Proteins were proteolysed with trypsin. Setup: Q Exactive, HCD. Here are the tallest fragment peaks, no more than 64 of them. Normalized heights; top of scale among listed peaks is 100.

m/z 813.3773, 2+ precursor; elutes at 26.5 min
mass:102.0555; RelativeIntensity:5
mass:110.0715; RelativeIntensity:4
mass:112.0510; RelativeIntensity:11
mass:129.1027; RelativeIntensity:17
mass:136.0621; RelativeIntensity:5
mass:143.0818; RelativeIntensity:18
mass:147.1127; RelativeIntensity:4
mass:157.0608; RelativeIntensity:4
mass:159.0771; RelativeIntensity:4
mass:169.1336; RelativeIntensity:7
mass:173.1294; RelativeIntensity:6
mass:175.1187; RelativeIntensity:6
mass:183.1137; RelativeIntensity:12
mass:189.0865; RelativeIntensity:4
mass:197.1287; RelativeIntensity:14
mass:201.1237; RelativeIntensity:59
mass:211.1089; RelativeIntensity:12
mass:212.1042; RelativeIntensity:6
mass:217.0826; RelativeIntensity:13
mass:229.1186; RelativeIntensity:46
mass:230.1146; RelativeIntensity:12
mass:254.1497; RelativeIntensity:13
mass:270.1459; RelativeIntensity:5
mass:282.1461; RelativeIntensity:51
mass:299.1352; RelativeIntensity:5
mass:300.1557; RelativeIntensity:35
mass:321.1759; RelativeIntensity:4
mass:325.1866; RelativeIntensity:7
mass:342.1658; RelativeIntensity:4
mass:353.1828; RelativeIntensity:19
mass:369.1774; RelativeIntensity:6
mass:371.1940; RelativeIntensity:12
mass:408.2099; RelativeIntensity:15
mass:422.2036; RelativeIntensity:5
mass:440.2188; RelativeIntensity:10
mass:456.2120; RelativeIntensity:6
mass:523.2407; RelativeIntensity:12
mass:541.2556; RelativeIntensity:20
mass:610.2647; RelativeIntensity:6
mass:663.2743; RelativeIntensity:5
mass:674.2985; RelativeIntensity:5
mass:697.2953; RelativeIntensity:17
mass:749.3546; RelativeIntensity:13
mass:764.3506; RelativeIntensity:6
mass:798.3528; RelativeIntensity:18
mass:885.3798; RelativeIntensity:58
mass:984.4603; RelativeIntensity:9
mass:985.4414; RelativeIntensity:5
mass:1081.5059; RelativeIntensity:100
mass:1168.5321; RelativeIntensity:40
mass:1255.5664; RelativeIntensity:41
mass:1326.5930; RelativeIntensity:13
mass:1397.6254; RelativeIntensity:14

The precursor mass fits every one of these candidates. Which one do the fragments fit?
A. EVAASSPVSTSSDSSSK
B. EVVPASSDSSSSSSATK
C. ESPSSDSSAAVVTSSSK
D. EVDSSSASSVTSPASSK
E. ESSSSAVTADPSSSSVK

Final answer: A, EVAASSPVSTSSDSSSK.

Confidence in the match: firm, 99%
Identified fragments: 147.1127 is y1 | 321.1759 is y3 | 408.2099 is y4 | 523.2407 is y5 | 610.2647 is y6 | 697.2953 is y7 | 798.3528 is y8 | 885.3798 is y9 | 984.4603 is y10 | 1081.5059 is y11 | 541.2556 is y11 2+ | 1168.5321 is y12 | 1255.5664 is y13 | 1326.5930 is y14 | 1397.6254 is y15 | 229.1186 is b2 | 300.1557 is b3 | 371.1940 is b4 | 129.1027 is y1-H2O | 211.1089 is b2-H2O | 282.1461 is b3-H2O | 353.1828 is b4-H2O | 440.2188 is b5-H2O | 102.0555 is a1 | 201.1237 is a2 | 143.0818 is int. AA | 159.0771 is int. AS | 169.1336 is int. PV-CO | 189.0865 is int. ST | 197.1287 is int. PV | 212.1042 is int. AAS-H2O | 230.1146 is int. AAS